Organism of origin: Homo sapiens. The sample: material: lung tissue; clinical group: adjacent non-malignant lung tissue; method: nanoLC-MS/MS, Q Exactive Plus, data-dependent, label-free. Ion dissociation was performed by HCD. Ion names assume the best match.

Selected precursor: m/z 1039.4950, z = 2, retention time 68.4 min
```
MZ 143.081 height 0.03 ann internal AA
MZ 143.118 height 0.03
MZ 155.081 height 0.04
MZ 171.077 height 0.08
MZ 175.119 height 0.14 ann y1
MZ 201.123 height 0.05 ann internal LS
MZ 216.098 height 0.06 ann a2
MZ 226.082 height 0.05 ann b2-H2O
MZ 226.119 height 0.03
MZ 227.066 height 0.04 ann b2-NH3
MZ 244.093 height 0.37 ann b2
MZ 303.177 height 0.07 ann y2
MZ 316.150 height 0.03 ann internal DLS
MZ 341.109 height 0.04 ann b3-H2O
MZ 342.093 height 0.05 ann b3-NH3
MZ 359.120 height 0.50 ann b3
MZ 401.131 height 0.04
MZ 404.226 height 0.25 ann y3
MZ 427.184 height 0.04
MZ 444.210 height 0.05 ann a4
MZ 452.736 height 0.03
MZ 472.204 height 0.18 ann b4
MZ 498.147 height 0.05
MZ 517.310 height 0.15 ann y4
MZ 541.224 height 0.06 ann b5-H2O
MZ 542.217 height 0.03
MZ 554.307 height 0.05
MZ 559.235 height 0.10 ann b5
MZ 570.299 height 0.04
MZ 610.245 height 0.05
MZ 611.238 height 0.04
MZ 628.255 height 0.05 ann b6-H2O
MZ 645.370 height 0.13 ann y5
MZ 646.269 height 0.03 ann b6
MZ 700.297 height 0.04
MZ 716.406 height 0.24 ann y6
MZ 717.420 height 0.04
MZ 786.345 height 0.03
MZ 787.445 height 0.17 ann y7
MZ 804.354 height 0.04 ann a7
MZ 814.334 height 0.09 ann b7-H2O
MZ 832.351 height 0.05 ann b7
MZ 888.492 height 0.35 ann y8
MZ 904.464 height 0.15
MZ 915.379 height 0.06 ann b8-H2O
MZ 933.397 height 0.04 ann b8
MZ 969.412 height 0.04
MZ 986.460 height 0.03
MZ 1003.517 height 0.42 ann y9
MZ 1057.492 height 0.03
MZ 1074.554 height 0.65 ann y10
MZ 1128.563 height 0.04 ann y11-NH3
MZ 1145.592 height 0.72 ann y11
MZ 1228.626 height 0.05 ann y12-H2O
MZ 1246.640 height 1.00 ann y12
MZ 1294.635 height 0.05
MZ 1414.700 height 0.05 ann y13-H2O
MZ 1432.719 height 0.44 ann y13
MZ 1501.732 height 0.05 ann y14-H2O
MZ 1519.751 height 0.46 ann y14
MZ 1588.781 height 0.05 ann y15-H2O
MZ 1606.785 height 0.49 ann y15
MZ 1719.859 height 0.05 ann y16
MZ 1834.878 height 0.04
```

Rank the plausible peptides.
NEDLSSWTAADTAAQITQR
Confidence: 0.99